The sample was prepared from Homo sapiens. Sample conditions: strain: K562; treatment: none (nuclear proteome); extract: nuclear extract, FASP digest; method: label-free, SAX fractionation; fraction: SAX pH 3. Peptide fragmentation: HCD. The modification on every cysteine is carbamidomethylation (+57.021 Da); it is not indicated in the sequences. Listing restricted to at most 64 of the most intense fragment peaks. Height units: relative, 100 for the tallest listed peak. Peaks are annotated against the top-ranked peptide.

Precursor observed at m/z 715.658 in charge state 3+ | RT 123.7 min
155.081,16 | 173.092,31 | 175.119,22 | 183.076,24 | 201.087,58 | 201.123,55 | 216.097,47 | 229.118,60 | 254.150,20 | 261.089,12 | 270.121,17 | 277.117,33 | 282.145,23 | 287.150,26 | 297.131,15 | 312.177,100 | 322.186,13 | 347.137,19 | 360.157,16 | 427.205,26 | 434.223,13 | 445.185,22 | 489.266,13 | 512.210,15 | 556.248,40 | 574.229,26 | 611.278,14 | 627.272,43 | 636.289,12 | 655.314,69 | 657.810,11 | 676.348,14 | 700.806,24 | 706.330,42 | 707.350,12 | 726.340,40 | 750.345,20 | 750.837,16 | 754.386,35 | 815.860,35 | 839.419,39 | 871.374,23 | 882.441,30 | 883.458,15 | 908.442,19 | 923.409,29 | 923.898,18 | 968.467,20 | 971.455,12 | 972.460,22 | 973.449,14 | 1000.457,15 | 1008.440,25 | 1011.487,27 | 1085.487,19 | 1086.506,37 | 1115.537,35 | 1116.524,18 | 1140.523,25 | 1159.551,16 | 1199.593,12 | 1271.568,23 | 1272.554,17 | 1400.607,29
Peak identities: y1 at 175.119; y2 at 312.177; y3 at 427.205; y4 at 556.248; y5 at 655.314; y6 at 754.386; y7 at 882.441; y8 at 1011.487; y9 at 1140.523; y10 at 1271.568; y10++ at 636.289; y11 at 1400.607; y11++ at 700.806; y12++ at 750.345; y13++ at 815.860; y15++ at 923.409; b2 at 201.087; y14-NH3++ at 871.374; b2-H2O at 183.076; b3-H2O at 282.145; a2 at 173.092; int. VE-CO at 201.123; int. SQ at 216.097; int. VE at 229.118; int. EM at 261.089; int. SQM at 347.137; int. MVE at 360.157
Possible identities: {"EAVSQMVEMEEQVVEDHR": "99%"}
Chemical formula: C87H141N25O34S2; Calculated mass: 2143.9514 Da; Matched intensity: 54%; Cleavages seen: 15 of 17
Another precursor seems to contribute: QWFELVTASDHP (2+, m/z 715.34): y6 at 627.272; y7 at 726.340; y8 at 839.419; y9 at 968.467; y10 at 1115.537